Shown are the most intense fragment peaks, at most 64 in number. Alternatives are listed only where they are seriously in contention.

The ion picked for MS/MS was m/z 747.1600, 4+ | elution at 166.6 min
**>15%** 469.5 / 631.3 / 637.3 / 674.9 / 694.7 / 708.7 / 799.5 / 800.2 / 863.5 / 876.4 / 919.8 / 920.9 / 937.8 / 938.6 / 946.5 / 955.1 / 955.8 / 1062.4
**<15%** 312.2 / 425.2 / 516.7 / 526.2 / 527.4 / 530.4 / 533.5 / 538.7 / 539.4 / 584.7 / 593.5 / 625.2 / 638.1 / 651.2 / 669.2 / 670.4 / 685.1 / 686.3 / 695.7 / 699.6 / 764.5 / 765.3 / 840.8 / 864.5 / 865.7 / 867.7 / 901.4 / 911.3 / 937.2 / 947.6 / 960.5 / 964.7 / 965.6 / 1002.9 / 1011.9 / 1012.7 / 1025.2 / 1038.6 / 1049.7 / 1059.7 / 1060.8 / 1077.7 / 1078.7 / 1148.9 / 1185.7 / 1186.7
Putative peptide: LLSHSLLVTLASHLP[Oxidation]SDFTPAVHASLDK
ID confidence: 70%
Other possibilities: LLSHSLLVTLASH[Oxidation]LPSDFTPAVHASLDK, probability 15%
Fragment assignments (first sequence):
y17 2+	919.8
y18 2+	955.1
y18 3+	637.3
b8	863.5
y9	937.8
y16 2+	876.4
y9 2+	469.5
y20 3+	708.7
y9 isotope	938.6
y20 2+	1062.4
y19 3+	674.9
b15 2+	800.2
y13 2+	694.7
b9	964.7
b8 isotope	864.5
y6	670.4
b10-H2O	1059.7
y19 2+	1011.9
b10	1077.7
y10	1038.6
b9 isotope	965.6
b7	764.5
b11	1148.9
y11	1185.7
y11 isotope	1186.7
y5	533.5
b10-H2O isotope	1060.8
b7 isotope	765.3
b19 2+	1025.2
y11 2+	593.5
b10 isotope	1078.7

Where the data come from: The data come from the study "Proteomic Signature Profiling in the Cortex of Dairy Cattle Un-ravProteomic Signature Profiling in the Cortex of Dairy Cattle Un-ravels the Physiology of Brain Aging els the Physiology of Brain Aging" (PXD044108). Sample origin: Bos taurus. Conditions of this sample: material: brain cortex; health: healthy; treatment: aged (16-24 years). Enzyme used for proteolysis: trypsin. Instrument: LTQ Orbitrap (fragmentation by CID). Fragment masses are of low resolution, good to about 0.5 m/z.